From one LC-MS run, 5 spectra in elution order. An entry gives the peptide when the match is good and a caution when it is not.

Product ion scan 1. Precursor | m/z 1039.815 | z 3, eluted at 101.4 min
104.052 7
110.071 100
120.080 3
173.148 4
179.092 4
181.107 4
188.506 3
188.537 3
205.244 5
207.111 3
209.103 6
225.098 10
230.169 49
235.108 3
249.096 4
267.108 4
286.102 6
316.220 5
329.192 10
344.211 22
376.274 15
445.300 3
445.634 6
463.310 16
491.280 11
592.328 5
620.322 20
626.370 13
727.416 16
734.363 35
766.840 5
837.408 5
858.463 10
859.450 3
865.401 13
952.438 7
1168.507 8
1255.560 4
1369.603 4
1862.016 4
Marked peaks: 376.274: y1; 463.310: y2; 626.370: y3; 727.416: y4; 858.463: y5; 344.211: b1; 491.280: b2; 620.322: b3; 734.363: b4; 865.401: b5; 952.438: b6; 1168.507: b8; 445.300: y2-H2O; 316.220: a1; 592.328: a3; 837.408: a5; 181.107: internal AH-CO; 207.111: internal SF-CO; 209.103: internal AH; 225.098: internal HS; 235.108: internal SF; 104.052: immonium M; 110.071: immonium H; 120.080: immonium F; 230.169: intact tag
Best candidate: [TMT6plex]-NFENMSTDSNAHSFSSSSVMTYSK[TMT6plex] at M+1
How sure: 99%
Other possibilities: nothing close
Source protein: Myeloid leukemia factor 1 (MLF1, A0A671WHC9); Order not fixed by the main ion series: T7-D8, S9-V19

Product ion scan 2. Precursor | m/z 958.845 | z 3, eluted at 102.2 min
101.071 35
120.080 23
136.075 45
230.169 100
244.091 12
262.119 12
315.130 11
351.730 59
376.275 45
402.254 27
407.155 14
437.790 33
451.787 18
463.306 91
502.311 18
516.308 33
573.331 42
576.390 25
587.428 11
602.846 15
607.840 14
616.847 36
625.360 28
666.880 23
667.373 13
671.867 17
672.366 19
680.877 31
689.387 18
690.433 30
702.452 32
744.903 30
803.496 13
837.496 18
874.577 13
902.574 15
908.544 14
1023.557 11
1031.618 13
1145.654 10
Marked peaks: 376.275: y1; 463.306: y2; 576.390: y3; 690.433: y4; 837.496: y5; 908.544: y6; 1023.557: y7; 587.428: b1; 702.452: b2; 351.730: b2²⁺; 803.496: b3; 402.254: b3²⁺; 902.574: b4; 451.787: b4²⁺; 1031.618: b5; 516.308: b5²⁺; 1145.654: b6; 573.331: b6²⁺; 616.847: b7²⁺; 680.877: b8²⁺; 744.903: b9²⁺; 607.840: b7-H2O²⁺; 671.867: b8-H2O²⁺; 672.366: b8-NH3²⁺; 874.577: a4; 244.091: internal EN; 262.119: internal FN; 315.130: internal QDA; 407.155: internal YQD; 101.071: immonium Q; 120.080: immonium F; 136.075: immonium Y; 230.169: intact tag
Best candidate: [TMT6plex]-K[TMT6plex]DTVENSQQAYQDAFNISK[TMT6plex] at M+1
How sure: 99%
Other possibilities: nothing close
Source protein: Tyrosine 3-monooxygenase/tryptophan 5-monooxygenase activation protein beta (YWHAB, A0A671UQC4); Order not fixed by the main ion series: A10-Q12

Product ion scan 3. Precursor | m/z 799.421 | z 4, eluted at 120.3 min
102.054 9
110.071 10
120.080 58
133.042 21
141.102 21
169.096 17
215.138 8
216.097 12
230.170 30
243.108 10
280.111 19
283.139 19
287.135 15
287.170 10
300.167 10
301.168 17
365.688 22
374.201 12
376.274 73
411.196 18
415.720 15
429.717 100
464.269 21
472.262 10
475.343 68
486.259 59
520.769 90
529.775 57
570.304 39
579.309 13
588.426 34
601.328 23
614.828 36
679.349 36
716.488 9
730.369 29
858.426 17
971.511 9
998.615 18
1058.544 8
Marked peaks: 376.274: y1; 601.328: b3; 858.426: b5; 971.511: b6; 1058.544: b7; 102.054: immonium E; 230.170: intact tag
Best candidate: [TMT6plex]-ELEQEISELEERSSEVEQISRSK[TMT6plex] at M+2
How sure: 60%
Other possibilities: nothing close

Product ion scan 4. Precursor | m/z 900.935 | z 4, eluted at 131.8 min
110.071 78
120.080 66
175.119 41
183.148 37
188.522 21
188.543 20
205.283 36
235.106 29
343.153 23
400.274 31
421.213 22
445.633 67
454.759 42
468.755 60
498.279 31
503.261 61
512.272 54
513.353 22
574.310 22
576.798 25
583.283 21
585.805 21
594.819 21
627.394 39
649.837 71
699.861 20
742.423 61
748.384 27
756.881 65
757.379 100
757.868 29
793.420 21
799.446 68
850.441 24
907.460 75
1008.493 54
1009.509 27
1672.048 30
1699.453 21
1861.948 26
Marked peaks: 175.119: y1; 583.283: y5; 793.420: y7; 850.441: y8; 907.460: y9; 1008.493: y10; 400.274: b2; 513.353: b3; 627.394: b4; 742.423: b5; 799.446: b6; 468.755: b7²⁺; 512.272: b8²⁺; 585.805: b9²⁺; 649.837: b10²⁺; 756.881: b12²⁺; 421.213: y3-H2O; 503.261: b8-H2O²⁺; 576.798: b9-H2O²⁺; 748.384: b12-NH3²⁺; 235.106: internal SF; 343.153: internal LNN[Deamidated]; 110.071: immonium H; 120.080: immonium F; 757.379: b12²⁺ isotope; 757.868: b12²⁺ 2nd isotope; 1009.509: y10 isotope
Best candidate: [TMT6plex]-GILNN[Deamidated]GHSFQVDFVDDTDSSTLTGGPISGTYR
How sure: 98%
Other possibilities: nothing close
Source protein: Carbonic anhydrase (cahz, A0A671VMP8); Order not fixed by the main ion series: G1-I2, V11-D12, F13-L22, P26-I27, S28-Y31

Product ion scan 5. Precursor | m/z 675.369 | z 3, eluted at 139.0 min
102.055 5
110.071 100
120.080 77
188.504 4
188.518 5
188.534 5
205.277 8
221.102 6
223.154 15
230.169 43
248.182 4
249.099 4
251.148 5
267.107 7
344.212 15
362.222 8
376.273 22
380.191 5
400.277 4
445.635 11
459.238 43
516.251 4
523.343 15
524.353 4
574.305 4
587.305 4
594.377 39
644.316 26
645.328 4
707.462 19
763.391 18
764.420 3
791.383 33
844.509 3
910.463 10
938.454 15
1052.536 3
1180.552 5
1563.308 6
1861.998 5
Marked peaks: 376.273: y1; 523.343: y2; 594.377: y3; 707.462: y4; 844.509: y5; 344.212: b1; 459.238: b2; 516.251: b3; 587.305: b4; 644.316: b5; 791.383: b6; 938.454: b7; 763.391: a6; 910.463: a7; 223.154: internal HL-CO; 249.099: internal EH-H2O; 251.148: internal HL; 267.107: internal EH; 380.191: internal LEH; 102.055: immonium E; 110.071: immonium H; 120.080: immonium F; 230.169: intact tag; 524.353: y2 isotope; 645.328: b5 isotope
Best candidate: [TMT6plex]-NN[Deamidated]GAGFFLEHLAFK[TMT6plex]
How sure: 99%
Other possibilities: nothing close
Source protein: Mitochondrial-processing peptidase subunit beta (UQCRC1, A0A671VLZ9); Order not fixed by the main ion series: L8-E9

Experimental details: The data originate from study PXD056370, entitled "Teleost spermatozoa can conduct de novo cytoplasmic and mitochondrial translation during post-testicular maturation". Material from Sparus aurata was analysed. Enzyme: trypsin. How were the ions fragmented? By HCD.